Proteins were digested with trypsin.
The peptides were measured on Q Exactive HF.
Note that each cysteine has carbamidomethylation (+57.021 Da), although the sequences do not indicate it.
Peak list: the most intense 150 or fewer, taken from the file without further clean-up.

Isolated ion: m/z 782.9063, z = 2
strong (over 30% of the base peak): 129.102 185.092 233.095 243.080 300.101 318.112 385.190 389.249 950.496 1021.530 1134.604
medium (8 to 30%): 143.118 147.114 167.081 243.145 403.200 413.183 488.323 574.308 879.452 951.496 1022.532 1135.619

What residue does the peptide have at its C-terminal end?
K = lysine.

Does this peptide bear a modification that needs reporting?
Modifications to report: none.

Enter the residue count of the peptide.
14 residues long.

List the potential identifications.
1. EMGLLAADEFVNKK (99%)

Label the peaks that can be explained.
147.11	y1
389.25	y3
488.32	y4
879.45	y7
950.50	y8
1021.53	y9
1134.60	y10
318.11	b3
129.10	y1-H2O
243.08	b2-H2O
300.10	b3-H2O
413.18	b4-H2O
233.10	a2
243.15	internal NK
951.50	y8 isotope
1022.53	y9 isotope

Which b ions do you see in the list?
b3.

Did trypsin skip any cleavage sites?
missed=1; after K13.

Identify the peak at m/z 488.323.
Peak at m/z 488.323, assigned y4: the last 4 residues (VNKK), charge 1+.